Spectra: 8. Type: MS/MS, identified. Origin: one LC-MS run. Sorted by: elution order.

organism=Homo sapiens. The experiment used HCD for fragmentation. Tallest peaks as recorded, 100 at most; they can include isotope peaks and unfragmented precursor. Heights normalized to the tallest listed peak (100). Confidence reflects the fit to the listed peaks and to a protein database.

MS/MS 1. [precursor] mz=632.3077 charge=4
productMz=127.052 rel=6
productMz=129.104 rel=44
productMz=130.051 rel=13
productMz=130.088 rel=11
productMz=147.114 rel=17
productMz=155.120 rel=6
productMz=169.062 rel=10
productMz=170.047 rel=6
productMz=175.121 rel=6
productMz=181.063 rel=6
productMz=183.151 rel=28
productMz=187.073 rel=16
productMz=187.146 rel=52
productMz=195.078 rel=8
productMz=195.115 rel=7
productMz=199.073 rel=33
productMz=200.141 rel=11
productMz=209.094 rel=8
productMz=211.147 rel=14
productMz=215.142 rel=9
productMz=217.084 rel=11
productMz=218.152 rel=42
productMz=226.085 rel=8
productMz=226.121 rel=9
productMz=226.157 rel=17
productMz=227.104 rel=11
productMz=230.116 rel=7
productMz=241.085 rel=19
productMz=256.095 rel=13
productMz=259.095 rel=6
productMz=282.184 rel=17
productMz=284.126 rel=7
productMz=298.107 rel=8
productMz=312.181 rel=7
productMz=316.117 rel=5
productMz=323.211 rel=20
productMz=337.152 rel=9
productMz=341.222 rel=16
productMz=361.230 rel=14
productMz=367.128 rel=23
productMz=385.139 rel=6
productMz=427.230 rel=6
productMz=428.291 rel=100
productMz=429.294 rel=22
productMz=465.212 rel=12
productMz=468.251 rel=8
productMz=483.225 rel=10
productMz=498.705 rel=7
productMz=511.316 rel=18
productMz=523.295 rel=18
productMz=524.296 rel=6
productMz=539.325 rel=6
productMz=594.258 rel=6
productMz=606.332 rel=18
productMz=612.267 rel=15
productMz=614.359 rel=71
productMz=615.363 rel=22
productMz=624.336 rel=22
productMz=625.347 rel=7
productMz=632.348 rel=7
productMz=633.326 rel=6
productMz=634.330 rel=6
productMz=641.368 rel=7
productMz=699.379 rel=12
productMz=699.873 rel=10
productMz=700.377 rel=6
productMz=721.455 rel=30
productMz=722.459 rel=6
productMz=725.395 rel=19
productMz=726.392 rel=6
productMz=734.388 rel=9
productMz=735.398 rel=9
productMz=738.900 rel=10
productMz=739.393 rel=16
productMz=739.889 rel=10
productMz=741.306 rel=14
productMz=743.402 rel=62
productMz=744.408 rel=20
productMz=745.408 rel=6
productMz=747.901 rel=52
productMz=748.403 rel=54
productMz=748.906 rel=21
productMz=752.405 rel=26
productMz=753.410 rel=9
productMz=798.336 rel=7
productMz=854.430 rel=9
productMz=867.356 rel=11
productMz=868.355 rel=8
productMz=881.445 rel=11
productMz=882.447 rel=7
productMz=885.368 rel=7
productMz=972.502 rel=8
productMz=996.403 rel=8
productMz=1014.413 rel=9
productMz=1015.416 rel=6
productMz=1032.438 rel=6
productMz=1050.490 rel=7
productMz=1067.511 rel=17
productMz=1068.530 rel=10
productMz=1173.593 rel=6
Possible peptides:
1) ENKEEEGSEPPKAETQEGEPIAK, 99%
Bonds covered: 8 of 22
Assignments: 129.104: y1-H2O | 130.088: y1-NH3 | 147.114: y1 | 200.141: y2-H2O | 218.152: y2 | 226.085: b2-H2O | 282.184: int PIA | 284.126: int GEP | 298.107: int EEG-H2O | 316.117: int EEG | 323.211: int PPK | 427.230: y8-H2O^2 | 428.291: y4 | 429.294: y4 13C | 483.225: b4-H2O | 523.295: int PPKAE | 524.296: int PPKAE 13C | 539.325: y5-H2O | 612.267: b5-H2O | 614.359: y6 | 615.363: y6 13C | 699.379: y13^2 | 725.395: y7-H2O | 726.392: y7-H2O 13C | 738.900: y14-H2O^2 | 739.393: y14-NH3^2 | 739.889: y14-NH3^2 13C | 741.306: b6-H2O | 743.402: y7 | 744.408: y7 13C | 745.408: y7 13C2 | 747.901: y14^2 | 748.403: y14^2 13C | 748.906: y14^2 13C2 | 798.336: b7-H2O | 854.430: y8-NH3 | 885.368: b8-H2O | 972.502: y9 | 1014.413: b9-H2O | 1015.416: b9-H2O 13C

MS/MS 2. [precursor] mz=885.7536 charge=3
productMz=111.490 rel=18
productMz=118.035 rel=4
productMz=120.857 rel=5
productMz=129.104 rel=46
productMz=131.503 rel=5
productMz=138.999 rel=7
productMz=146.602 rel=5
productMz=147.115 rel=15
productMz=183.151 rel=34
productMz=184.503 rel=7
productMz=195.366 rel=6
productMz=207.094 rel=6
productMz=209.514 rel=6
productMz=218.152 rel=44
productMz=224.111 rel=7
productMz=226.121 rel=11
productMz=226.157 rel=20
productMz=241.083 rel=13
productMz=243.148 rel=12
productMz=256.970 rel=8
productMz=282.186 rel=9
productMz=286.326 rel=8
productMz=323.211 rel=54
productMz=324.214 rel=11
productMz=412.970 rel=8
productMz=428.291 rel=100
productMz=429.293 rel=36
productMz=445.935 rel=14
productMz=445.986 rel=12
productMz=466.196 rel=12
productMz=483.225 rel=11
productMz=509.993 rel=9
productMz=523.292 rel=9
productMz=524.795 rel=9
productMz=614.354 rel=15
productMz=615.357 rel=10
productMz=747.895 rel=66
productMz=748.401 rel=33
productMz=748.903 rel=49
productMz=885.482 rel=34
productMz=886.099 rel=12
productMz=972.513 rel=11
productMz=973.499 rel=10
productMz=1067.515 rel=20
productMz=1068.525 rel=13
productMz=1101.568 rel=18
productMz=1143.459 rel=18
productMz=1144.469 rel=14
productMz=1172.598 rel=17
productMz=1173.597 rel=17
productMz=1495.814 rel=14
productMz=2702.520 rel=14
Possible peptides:
1) EENKEEEGSEPPKAETQEGEPIAK, 90%
Bonds covered: 8 of 23
Assignments: 129.104: y1-H2O | 147.115: y1 | 218.152: y2 | 226.157: int PK | 241.083: b2-H2O | 243.148: int NK | 282.186: int PIA | 323.211: int PPK | 324.214: int PPK 13C | 428.291: y4 | 429.293: y4 13C | 483.225: b4-H2O | 523.292: int PPKAE | 614.354: y6 | 615.357: y6 13C | 747.895: y14^2 | 748.401: y14^2 13C | 748.903: y14^2 13C2 | 972.513: y9 | 1101.568: y10 | 1143.459: b10-H2O | 1144.469: b10-H2O 13C | 1172.598: y11 | 1173.597: y11 13C

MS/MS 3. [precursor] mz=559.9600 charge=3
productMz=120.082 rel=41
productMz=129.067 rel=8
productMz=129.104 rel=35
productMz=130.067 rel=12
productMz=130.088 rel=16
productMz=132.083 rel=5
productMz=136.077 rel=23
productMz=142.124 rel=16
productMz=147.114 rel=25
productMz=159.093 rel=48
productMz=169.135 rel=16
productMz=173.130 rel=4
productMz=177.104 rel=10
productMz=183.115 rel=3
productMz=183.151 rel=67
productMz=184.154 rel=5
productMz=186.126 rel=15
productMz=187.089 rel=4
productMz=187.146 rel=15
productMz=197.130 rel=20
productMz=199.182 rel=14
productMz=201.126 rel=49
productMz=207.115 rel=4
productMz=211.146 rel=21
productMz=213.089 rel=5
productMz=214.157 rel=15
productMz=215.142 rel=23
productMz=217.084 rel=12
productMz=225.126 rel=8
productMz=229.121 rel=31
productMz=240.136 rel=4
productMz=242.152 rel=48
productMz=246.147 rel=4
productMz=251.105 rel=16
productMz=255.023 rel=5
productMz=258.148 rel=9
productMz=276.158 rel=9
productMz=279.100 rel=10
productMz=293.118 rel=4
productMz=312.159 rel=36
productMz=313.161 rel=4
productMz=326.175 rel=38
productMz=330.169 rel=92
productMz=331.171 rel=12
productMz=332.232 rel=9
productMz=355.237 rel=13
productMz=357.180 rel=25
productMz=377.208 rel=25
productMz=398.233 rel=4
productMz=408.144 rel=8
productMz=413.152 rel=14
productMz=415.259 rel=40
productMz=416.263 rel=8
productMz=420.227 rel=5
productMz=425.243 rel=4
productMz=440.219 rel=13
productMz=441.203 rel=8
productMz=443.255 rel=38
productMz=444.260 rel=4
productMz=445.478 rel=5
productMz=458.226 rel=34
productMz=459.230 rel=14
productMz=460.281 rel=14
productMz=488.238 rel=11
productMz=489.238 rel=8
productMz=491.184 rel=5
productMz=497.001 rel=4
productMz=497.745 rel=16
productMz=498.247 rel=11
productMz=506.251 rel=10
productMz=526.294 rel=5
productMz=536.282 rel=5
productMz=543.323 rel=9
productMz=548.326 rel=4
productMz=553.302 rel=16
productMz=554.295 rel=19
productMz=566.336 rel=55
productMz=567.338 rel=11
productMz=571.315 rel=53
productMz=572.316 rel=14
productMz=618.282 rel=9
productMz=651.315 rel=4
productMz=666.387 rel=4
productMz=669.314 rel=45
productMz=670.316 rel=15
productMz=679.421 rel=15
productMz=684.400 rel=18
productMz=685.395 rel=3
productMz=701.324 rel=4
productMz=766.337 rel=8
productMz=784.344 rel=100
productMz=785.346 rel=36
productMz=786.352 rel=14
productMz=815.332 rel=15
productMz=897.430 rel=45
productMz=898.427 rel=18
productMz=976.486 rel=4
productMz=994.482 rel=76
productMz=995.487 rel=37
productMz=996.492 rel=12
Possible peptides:
1) ITDIQIPLDYETEK, 99%
Bonds covered: 12 of 13
Assignments: 129.104: y1-H2O | 130.067: y2-NH3^2 | 130.088: y1-NH3 | 136.077: imm(Y) | 147.114: y1 | 183.151: int IP-CO | 184.154: int IP-CO 13C | 187.146: a2 | 197.130: b2-H2O | 201.126: int DI-CO | 211.146: int IP | 214.157: int IQ-CO | 215.142: b2 | 217.084: int TD | 229.121: int DI | 242.152: int IQ | 251.105: int DY-CO | 258.148: y2-H2O | 276.158: y2 | 279.100: int DY | 293.118: int YE | 312.159: b3-H2O | 313.161: b3-H2O 13C | 326.175: int PLD | 330.169: b3 | 331.171: b3 13C | 355.237: int IQI | 357.180: int DIQ | 377.208: y3 | 408.144: int DYE | 415.259: a4 | 416.263: a4 13C | 425.243: b4-H2O | 443.255: b4 | 444.260: b4 13C | 458.226: int TDIQ | 459.230: int TDIQ 13C | 488.238: y4-H2O | 489.238: int PLDY | 497.745: y8^2 | 498.247: y8^2 13C | 506.251: y4 | 543.323: a5 | 553.302: b5-H2O | 571.315: b5 | 572.316: b5 13C | 618.282: int PLDYE | 666.387: b6-H2O | 669.314: y5 | 670.316: y5 13C | 684.400: b6 | 766.337: y6-H2O | 784.344: y6 | 785.346: y6 13C | 786.352: y6 13C2 | 897.430: y7 | 898.427: y7 13C | 994.482: y8 | 995.487: y8 13C | 996.492: y8 13C2

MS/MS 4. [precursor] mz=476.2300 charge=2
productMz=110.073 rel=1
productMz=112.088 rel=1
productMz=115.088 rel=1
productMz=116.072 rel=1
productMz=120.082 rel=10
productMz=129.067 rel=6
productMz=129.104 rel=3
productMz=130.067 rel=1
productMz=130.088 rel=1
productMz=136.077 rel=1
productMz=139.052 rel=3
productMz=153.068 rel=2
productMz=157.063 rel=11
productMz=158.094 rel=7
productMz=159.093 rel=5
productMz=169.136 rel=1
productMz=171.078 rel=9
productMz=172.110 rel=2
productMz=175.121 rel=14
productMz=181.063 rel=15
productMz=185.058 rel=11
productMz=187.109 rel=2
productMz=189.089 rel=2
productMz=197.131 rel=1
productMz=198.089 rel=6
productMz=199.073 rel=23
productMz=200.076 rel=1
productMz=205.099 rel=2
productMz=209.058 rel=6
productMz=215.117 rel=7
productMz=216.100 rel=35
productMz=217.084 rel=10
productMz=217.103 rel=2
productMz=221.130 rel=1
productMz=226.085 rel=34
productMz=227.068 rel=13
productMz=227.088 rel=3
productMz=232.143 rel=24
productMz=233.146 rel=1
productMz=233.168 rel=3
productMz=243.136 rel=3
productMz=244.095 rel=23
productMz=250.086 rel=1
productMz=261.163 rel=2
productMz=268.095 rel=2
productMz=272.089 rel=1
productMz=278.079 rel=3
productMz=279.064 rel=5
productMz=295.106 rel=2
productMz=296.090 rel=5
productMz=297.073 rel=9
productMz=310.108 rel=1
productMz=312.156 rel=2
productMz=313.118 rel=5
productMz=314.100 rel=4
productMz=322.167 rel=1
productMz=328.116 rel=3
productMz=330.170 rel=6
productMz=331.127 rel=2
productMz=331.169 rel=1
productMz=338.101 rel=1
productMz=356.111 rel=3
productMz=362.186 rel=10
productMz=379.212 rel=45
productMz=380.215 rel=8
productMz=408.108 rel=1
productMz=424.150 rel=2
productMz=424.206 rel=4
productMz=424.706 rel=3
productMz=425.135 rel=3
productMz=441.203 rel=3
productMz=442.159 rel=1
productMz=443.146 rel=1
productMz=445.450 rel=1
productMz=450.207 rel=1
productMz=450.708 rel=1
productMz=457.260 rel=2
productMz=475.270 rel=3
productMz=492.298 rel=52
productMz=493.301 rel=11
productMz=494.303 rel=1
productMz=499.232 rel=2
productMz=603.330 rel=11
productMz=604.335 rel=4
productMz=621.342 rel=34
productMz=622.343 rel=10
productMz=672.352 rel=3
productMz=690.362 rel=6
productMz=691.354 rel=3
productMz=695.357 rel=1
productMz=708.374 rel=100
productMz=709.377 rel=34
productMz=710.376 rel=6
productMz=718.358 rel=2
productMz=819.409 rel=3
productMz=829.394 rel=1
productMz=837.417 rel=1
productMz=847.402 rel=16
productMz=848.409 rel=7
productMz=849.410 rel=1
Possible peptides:
1) NESELFGR, 90%
Bonds covered: 7 of 7
Assignments: 112.088: imm(R-NH3) | 120.082: imm(F) | 158.094: y1-NH3 | 175.121: y1 | 189.089: int ES-CO | 199.073: int ES-H2O | 200.076: int ES-H2O 13C | 205.099: int FG | 215.117: y2-NH3 | 216.100: a2 | 217.084: int ES | 217.103: a2 13C | 226.085: b2-H2O | 227.068: b2-NH3 | 227.088: b2-H2O 13C | 232.143: y2 | 233.146: y2 13C | 233.168: int LF-CO | 243.136: int EL | 244.095: b2 | 261.163: int LF | 312.156: int SEL-H2O | 313.118: b3-H2O | 314.100: b3-NH3 | 330.170: int SEL | 331.127: b3 | 362.186: y3-NH3 | 379.212: y3 | 380.215: y3 13C | 442.159: b4-H2O | 443.146: b4-NH3 | 492.298: y4 | 493.301: y4 13C | 494.303: y4 13C2 | 603.330: y5-H2O | 604.335: y5-H2O 13C | 621.342: y5 | 622.343: y5 13C | 690.362: y6-H2O | 691.354: y6-NH3 | 708.374: y6 | 709.377: y6 13C | 710.376: y6 13C2 | 819.409: y7-H2O | 837.417: y7

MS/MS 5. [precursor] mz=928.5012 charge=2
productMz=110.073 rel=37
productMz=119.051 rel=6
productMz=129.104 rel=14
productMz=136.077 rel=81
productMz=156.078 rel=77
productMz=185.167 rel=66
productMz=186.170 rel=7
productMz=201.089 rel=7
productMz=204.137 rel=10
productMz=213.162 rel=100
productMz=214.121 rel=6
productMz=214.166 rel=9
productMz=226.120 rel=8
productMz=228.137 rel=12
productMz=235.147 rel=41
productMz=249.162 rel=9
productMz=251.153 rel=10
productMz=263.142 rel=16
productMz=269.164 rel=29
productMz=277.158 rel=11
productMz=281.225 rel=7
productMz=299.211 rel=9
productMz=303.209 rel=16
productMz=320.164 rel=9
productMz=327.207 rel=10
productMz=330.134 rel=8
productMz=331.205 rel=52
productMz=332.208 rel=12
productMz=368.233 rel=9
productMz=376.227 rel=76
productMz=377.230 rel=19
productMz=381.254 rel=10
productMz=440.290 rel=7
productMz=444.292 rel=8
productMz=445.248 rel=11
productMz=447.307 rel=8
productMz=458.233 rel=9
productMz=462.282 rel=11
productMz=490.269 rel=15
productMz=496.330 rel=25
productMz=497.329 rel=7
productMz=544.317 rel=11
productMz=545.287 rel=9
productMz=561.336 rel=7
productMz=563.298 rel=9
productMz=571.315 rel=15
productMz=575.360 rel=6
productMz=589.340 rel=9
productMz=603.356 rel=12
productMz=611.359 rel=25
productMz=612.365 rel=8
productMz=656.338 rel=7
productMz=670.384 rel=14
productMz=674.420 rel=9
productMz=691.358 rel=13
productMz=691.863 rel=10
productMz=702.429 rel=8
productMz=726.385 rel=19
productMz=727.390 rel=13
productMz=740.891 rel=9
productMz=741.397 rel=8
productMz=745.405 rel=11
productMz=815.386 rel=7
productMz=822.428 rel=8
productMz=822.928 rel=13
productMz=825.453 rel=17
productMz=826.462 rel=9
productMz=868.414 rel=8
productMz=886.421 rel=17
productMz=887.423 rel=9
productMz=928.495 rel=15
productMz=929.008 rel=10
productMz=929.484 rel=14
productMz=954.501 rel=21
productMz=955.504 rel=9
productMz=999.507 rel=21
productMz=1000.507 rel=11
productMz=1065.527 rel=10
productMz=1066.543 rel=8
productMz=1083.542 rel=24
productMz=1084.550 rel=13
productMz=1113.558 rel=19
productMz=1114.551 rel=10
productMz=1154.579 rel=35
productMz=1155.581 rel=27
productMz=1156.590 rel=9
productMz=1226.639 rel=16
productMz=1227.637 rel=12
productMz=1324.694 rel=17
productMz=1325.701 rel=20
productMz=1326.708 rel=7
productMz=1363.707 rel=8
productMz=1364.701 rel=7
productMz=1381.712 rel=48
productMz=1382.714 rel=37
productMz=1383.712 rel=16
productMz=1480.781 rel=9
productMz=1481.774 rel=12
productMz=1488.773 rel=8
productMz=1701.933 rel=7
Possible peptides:
1) VLYVGGLAEEVDDKVLH, 99%
Bonds covered: 15 of 16
Assignments: 110.073: imm(H) | 136.077: imm(Y) | 156.078: y1 | 185.167: a2 | 186.170: a2 13C | 201.089: int AE | 213.162: b2 | 214.121: int VGG | 214.166: b2 13C | 228.137: int GGL | 235.147: int YV-CO | 249.162: int LY-CO | 251.153: y2-H2O | 263.142: int YV | 269.164: y2 | 277.158: int LY | 320.164: int YVG | 327.207: int VGGL | 330.134: int AEE | 368.233: y3 | 376.227: b3 | 377.230: b3 13C | 458.233: int VDDK | 496.330: y4 | 497.329: y4 13C | 589.340: b6 | 611.359: y5 | 612.365: y5 13C | 691.358: y13^2 | 691.863: y13^2 13C | 702.429: b7 | 726.385: y6 | 727.390: y6 13C | 740.891: y14^2 | 741.397: y14^2 13C | 822.428: y15^2 | 822.928: y15^2 13C | 825.453: y7 | 826.462: y7 13C | 954.501: y8 | 955.504: y8 13C | 1065.527: y9-H2O | 1083.542: y9 | 1084.550: y9 13C | 1154.579: y10 | 1155.581: y10 13C | 1156.590: y10 13C2 | 1324.694: y12 | 1325.701: y12 13C | 1326.708: y12 13C2 | 1363.707: y13-H2O | 1364.701: y13-H2O 13C | 1381.712: y13 | 1382.714: y13 13C | 1383.712: y13 13C2 | 1480.781: y14 | 1481.774: y14 13C | 1488.773: b14

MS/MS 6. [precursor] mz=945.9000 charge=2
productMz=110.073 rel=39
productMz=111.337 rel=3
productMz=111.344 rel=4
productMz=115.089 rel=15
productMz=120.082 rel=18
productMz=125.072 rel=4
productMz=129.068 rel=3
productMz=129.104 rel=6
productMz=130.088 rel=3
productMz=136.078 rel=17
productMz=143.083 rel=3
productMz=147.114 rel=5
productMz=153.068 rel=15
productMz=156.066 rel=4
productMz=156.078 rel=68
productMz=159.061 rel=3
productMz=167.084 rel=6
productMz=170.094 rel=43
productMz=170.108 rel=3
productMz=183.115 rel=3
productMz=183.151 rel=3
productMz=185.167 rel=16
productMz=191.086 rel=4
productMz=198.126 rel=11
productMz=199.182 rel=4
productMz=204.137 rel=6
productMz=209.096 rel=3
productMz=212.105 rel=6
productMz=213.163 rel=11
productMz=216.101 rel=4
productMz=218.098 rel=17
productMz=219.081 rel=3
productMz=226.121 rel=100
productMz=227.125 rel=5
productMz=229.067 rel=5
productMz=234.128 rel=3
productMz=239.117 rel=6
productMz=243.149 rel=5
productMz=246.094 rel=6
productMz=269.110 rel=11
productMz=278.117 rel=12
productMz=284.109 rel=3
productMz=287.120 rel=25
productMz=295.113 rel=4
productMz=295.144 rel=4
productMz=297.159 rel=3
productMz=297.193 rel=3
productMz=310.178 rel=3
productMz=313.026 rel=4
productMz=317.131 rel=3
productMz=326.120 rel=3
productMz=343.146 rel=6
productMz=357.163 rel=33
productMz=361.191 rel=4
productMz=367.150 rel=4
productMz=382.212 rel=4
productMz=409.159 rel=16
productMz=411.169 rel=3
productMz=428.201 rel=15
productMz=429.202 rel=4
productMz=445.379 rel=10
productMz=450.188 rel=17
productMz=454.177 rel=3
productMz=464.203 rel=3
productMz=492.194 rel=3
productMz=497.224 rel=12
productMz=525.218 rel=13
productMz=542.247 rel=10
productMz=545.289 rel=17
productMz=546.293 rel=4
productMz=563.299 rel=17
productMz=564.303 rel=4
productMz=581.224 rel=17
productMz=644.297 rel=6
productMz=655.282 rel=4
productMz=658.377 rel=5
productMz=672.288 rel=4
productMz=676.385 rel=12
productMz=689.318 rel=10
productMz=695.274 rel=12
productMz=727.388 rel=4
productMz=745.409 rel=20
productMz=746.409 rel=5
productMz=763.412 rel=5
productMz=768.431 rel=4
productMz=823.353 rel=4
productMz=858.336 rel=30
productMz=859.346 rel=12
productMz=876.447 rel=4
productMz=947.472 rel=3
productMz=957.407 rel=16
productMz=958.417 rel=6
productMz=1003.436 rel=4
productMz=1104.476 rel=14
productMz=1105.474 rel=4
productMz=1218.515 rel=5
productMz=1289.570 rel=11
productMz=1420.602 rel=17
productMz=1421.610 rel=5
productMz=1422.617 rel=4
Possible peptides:
1) NMPQMANFVYNMYMH, 98%
Bonds covered: 13 of 14
Assignments: 110.073: imm(H) | 120.082: imm(F) | 136.078: imm(Y) | 156.078: y1 | 218.098: a2 | 229.067: b2-NH3 | 246.094: b2 | 269.110: y2-H2O | 287.120: y2 | 317.131: int MAN | 326.120: b3-NH3 | 343.146: b3 | 357.163: int MPQ | 361.191: int NFV | 409.159: int YNM | 428.201: int PQMA | 429.202: int PQMA 13C | 450.188: y3 | 454.177: b4-NH3 | 464.203: int MANF | 542.247: int PQMAN | 581.224: y4 | 655.282: b6-H2O | 689.318: int PQMANF | 695.274: y5 | 823.353: y13^2 | 858.336: y6 | 859.346: y6 13C | 957.407: y7 | 958.417: y7 13C | 1104.476: y8 | 1105.474: y8 13C | 1218.515: y9 | 1289.570: y10 | 1420.602: y11 | 1421.610: y11 13C | 1422.617: y11 13C2

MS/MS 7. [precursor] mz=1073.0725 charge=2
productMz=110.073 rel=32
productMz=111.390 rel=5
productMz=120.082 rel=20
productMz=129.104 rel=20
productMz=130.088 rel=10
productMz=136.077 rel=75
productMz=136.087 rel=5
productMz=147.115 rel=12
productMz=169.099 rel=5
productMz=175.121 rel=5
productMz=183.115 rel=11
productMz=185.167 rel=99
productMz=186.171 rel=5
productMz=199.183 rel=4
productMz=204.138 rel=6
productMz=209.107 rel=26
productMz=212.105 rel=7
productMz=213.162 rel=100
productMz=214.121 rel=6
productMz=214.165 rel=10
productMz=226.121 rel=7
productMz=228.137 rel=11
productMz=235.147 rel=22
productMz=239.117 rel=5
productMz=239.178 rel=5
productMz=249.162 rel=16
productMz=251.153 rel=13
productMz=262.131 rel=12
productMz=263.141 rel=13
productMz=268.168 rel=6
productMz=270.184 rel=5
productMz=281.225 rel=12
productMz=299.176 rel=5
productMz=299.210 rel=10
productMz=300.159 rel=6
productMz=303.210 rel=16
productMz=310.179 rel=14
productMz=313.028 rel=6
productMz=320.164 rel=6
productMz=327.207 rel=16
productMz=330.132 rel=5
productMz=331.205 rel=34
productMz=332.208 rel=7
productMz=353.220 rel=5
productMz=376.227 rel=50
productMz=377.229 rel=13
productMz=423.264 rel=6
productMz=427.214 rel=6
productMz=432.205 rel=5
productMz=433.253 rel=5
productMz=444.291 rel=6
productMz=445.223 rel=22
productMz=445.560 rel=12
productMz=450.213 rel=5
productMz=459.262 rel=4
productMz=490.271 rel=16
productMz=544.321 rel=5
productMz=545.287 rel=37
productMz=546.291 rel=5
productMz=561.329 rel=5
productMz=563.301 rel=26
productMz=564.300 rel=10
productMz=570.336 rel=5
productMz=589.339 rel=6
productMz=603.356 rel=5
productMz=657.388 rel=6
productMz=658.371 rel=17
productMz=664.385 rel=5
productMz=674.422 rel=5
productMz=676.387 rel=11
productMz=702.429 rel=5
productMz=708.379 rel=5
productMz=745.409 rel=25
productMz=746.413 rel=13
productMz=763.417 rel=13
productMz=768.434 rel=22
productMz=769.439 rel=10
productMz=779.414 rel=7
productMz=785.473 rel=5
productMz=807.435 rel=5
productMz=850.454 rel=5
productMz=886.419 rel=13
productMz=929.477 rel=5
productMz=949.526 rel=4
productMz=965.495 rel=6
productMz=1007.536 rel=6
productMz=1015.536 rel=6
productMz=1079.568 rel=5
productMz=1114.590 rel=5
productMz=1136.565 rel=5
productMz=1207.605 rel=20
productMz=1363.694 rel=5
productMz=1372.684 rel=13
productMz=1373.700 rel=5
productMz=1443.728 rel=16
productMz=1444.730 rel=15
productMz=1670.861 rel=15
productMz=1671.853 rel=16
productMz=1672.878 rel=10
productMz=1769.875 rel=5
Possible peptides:
1) VLYVGGLAEEVDDKVLHAAF, 99%
Bonds covered: 12 of 19
Assignments: 110.073: imm(H) | 120.082: imm(F) | 136.077: imm(Y) | 185.167: a2 | 186.171: a2 13C | 209.107: int HA | 213.162: b2 | 214.121: int VGG | 214.165: b2 13C | 228.137: int GGL | 235.147: int YV-CO | 251.153: int LH | 263.141: int YV | 299.176: int GGLA | 320.164: int YVG | 327.207: int VGGL | 330.132: int AEE | 376.227: b3 | 377.229: b3 13C | 427.214: y4-H2O | 445.223: y4 | 589.339: b6 | 657.388: y6 | 702.429: b7 | 768.434: y7-NH3 | 769.439: y7-NH3 13C | 785.473: y7 | 807.435: y15^2 | 1015.536: y9 | 1114.590: y10 | 1372.684: y12 | 1443.728: y13 | 1444.730: y13 13C | 1670.861: y16 | 1671.853: y16 13C

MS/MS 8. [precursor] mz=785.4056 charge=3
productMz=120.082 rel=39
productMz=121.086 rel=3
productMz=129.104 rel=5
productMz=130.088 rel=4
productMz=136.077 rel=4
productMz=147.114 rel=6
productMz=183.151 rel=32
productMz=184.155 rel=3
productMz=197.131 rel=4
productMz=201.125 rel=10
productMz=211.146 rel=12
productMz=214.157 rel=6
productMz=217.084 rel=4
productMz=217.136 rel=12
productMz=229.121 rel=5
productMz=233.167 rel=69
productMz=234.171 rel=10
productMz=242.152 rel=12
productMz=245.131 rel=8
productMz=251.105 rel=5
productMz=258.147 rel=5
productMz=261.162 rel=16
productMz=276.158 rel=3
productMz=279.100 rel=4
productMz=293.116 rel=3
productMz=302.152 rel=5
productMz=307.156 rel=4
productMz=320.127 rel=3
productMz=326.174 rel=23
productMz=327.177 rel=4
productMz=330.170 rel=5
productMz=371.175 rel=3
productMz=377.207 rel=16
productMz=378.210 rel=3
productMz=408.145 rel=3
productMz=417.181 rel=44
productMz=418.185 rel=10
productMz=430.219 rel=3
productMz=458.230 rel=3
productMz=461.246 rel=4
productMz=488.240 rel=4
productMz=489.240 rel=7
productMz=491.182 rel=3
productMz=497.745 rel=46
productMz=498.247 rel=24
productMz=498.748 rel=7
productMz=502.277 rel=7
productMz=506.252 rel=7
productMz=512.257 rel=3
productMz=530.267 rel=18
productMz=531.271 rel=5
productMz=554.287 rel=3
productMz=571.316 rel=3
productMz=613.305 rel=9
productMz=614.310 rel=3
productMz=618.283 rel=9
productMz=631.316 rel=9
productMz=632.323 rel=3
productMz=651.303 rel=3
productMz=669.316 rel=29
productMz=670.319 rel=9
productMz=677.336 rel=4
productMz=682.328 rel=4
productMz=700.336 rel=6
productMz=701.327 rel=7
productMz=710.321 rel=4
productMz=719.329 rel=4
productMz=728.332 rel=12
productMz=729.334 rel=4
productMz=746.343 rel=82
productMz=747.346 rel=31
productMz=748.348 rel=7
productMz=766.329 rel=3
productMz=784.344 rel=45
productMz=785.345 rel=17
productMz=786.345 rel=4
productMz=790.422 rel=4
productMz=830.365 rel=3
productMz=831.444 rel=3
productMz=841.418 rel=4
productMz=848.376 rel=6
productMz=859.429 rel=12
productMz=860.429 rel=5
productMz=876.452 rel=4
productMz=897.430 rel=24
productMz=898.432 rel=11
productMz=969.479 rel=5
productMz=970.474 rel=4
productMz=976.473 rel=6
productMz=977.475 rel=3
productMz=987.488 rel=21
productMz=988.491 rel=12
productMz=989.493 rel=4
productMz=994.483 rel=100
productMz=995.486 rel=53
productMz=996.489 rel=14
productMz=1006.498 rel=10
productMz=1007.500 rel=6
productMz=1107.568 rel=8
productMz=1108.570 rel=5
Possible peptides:
1) FIPFGDITDIQIPLDYETEK, 99%
Bonds covered: 12 of 19
Assignments: 120.082: imm(F) | 121.086: imm(F) 13C | 129.104: y1-H2O | 130.088: y1-NH3 | 136.077: imm(Y) | 147.114: y1 | 183.151: int IP-CO | 184.155: int IP-CO 13C | 201.125: int DI-CO | 211.146: int IP | 214.157: int IQ-CO | 217.084: int TD | 217.136: int PF-CO | 229.121: int DI | 233.167: a2 | 234.171: a2 13C | 242.152: int IQ | 245.131: int PF | 251.105: int DY-CO | 258.147: y2-H2O | 261.162: b2 | 276.158: y2 | 279.100: int DY | 293.116: int YE | 302.152: int PFG | 320.127: int FGD | 326.174: int PLD | 327.177: int PLD 13C | 330.170: int DIT | 377.207: y3 | 378.210: y3 13C | 408.145: int DYE | 417.181: int PFGD | 418.185: int PFGD 13C | 458.230: int TDIQ | 488.240: y4-H2O | 489.240: int PLDY | 497.745: y8^2 | 498.247: y8^2 13C | 498.748: y8^2 13C2 | 506.252: y4 | 530.267: int PFGDI | 531.271: int PFGDI 13C | 554.287: y9^2 | 618.283: int PLDYE | 631.316: int PFGDIT | 632.323: int PFGDIT 13C | 651.303: y5-H2O | 669.316: y5 | 670.319: y5 13C | 677.336: b6 | 719.329: int PLDYET | 766.329: y6-H2O | 790.422: b7 | 897.430: y7 | 898.432: y7 13C | 976.473: y8-H2O | 977.475: y8-H2O 13C | 994.483: y8 | 995.486: y8 13C | 996.489: y8 13C2 | 1006.498: b9 | 1007.500: b9 13C | 1107.568: y9 | 1108.570: y9 13C